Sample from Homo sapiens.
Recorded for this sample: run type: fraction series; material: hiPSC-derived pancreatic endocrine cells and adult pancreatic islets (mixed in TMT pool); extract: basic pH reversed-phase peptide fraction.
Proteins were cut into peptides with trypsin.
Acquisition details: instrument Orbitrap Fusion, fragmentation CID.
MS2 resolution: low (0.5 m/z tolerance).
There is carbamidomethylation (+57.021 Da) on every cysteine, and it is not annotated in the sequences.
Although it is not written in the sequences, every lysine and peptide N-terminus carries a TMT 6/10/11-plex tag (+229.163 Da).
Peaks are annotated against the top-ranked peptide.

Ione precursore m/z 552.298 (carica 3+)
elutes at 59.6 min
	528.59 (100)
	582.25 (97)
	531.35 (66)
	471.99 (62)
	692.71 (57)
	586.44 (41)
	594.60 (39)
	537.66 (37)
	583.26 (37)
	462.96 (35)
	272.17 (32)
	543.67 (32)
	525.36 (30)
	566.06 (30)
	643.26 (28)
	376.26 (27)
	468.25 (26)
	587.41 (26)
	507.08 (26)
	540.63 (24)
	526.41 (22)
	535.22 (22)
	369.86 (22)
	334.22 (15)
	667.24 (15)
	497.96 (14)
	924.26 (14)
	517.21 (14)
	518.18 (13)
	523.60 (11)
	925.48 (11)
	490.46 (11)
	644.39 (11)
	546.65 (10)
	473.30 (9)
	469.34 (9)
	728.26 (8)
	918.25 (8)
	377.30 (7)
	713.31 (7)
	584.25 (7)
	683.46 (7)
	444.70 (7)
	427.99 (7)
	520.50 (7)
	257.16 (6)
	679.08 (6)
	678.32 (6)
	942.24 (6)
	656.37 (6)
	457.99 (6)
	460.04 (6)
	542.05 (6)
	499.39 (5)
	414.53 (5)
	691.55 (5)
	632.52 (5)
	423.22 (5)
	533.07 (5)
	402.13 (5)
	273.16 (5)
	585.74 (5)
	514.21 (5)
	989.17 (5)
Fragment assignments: 272.17 -> y_2 | 468.25 -> y_4 | 525.36 -> y_5 | 582.25 -> y_6 | 713.31 -> y_7 | 507.08 -> y_10(2+) | 535.22 -> y_11(2+) | 402.13 -> b_2 | 473.30 -> b_3 | 586.44 -> b_4 | 471.99 -> b_8(2+) | 537.66 -> b_9(2+) | 566.06 -> b_10(2+) | 594.60 -> b_11(2+) | 692.71 -> b_13(2+) | 497.96 -> y_10-H2O(2+) | 462.96 -> b_8-H2O(2+) | 528.59 -> b_9-H2O(2+) | 683.46 -> b_13-H2O(2+) | 643.26 -> b_5 or b_12(2+) | 546.65 -> precursor-H2O(3+) | 469.34 -> y_4+i | 583.26 -> y_6+i
Best candidate: TAALGPDSMGGPVPR, 0.99
PTMs: only the fixed ones
Elemental formula: C68[13C]4H120N19[15N]O22S
Monoisotopic mass: 1653.8711 Da
Cleavages seen: 9 of 14
Taxon: Homo sapiens
Order not fixed by the main ion series: T1-A2, P6-S8, P12-V13, P14-R15